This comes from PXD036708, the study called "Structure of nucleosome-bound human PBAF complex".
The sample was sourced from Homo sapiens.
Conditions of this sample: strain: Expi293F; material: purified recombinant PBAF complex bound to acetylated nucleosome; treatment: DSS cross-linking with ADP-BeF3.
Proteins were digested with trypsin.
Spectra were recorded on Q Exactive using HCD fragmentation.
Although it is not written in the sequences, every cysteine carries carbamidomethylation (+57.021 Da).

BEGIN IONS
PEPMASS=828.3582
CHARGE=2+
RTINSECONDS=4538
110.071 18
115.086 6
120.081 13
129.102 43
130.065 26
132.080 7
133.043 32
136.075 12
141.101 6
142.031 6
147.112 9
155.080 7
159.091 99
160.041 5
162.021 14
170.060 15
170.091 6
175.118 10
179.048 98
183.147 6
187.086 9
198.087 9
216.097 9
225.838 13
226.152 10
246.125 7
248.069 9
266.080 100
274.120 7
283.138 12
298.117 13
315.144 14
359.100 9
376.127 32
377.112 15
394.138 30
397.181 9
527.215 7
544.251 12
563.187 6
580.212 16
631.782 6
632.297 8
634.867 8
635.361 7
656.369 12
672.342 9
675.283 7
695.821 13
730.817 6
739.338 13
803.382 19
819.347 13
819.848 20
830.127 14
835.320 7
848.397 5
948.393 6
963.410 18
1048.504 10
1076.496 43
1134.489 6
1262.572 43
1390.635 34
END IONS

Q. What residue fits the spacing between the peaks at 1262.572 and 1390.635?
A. The gap equals 128.063 and corresponds to glutamine (Q), which has a residue mass of 128.059.

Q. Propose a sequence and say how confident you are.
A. KPGQNFMCLWQSC
Estimated confidence: confident, 99%
Competing matches: none in contention

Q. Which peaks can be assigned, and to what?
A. 179.048 (y1), 266.080 (y2), 394.138 (y3), 580.212 (y4), 226.152 (b2), 672.342 (b6), 803.382 (b7), 963.410 (b8), 1076.496 (b9), 1262.572 (b10), 631.782 (b10++), 1390.635 (b11), 695.821 (b11++), 739.338 (b12++), 248.069 (y2-H2O), 376.127 (y3-H2O), 377.112 (y3-NH3), 563.187 (y4-NH3), 675.283 (y5-H2O), 835.320 (y6-H2O), 730.817 (b12-NH3++), 1048.504 (a9), 819.347 (p-H2O++), 819.848 (p-NH3++), 155.080 (internal-PG), 198.087 (internal-QS-H2O), 216.097 (internal-QS), 246.125 (internal-CL-CO), 274.120 (internal-CL), 283.138 (internal-PGQ), 315.144 (internal-WQ), 397.181 (internal-PGQN), 544.251 (internal-PGQNF), 120.081 (immonium F), 133.043 (immonium C(cam)), 159.091 (immonium W)

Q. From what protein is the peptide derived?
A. AT-rich interactive domain-containing protein 2 (ARID2, Q68CP9), residues 1627 to 1639.